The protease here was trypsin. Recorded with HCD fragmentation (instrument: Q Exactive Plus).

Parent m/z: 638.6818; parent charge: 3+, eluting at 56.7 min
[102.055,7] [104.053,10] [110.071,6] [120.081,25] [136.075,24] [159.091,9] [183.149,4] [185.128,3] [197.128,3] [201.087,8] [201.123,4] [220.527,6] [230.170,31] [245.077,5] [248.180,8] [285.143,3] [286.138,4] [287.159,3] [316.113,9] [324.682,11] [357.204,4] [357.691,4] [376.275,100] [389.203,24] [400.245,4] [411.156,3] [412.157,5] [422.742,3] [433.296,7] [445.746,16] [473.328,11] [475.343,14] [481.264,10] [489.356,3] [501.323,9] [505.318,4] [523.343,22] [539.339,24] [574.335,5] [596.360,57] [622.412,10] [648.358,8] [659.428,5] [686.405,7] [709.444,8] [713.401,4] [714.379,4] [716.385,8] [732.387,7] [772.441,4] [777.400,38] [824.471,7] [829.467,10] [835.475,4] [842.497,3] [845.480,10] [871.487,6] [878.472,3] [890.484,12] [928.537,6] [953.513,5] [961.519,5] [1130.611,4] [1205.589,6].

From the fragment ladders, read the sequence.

The precursor ion at m/z 638.6818 carries charge 3+, so its neutral mass is 1913.024 Da.

y ladder as read from the C-terminus, with water plus a proton (19.018) as the base:
y1 376.275: +357.257 = K(+229.16)
y2 539.339: +163.064 = Y
y3 596.360: +57.021 = G
y4 709.444: +113.084 = L/I
y5 824.471: +115.027 = D
y6 953.513: +129.042 = E
From the final y ion to the full peptide (MH+): 960.52 = an unread stretch

Here is the b series, read from the N-terminus and starting from a proton (1.007):
b 501.323: +500.316 = an unread stretch
b 648.358: +147.035 = M(+15.99)
b 777.400: +129.042 = E
b 890.484: +113.084 = L/I
b 961.519: +71.035 = A
b 1205.589: +244.070 = maybe D + E, or M(+15.99) + P; order not shown

Together the steps give <500.316>M[Oxidation]ELAEDLGYK[TMT6plex], with each open stretch written as its mass. Leu and Ile weigh the same, so both are written L.

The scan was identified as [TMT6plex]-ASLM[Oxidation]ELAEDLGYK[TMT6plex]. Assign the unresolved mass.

The gap of 500.316 is [TMT6plex]-ASL, calculated 500.316.
The whole peptide comes to 1913.022 Da, against 1913.024 measured.

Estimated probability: 99%
Peak identities: y_1 (376.28), y_2 (539.34), y_3 (596.36), y_4 (709.44), y_5 (824.47), y_6 (953.51), b_3 (501.32), b_4 (648.36), b_5 (777.40), b_6 (890.48), b_7 (961.52), b_9 (1205.59), b_5-CH4SO (713.40), a_3 (473.33), internal LA (185.13), internal AE (201.09), internal SL (201.12), internal ED (245.08), internal DLG (286.14), internal AED (316.11), immonium E (102.06), immonium M (104.05), immonium Y (136.08), intact tag (230.17)